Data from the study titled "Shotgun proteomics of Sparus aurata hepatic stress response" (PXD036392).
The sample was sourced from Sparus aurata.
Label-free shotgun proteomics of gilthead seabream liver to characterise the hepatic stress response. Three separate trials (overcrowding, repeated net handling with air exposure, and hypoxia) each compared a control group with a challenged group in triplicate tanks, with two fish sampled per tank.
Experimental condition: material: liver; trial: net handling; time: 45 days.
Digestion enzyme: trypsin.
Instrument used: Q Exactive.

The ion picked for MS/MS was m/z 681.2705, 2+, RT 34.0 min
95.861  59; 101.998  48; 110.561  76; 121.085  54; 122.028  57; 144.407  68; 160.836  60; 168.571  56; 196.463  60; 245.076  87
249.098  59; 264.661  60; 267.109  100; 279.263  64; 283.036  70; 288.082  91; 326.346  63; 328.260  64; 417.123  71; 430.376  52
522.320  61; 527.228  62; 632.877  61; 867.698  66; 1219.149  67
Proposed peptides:
* DGDEVTM(+15.99)AGYC(+57.02)K: high, 90%
Elemental formula: C54H84N14O23S2; Monoisotopic mass: 1360.5275 Da; Organism: Sparus aurata; Measured neutral mass: 1360.526 Da; Residues whose order the peaks leave open: D1-D3, V5-A8, G9-K12
Annotation: 288.082 b3, 417.123 b4, 527.228 y4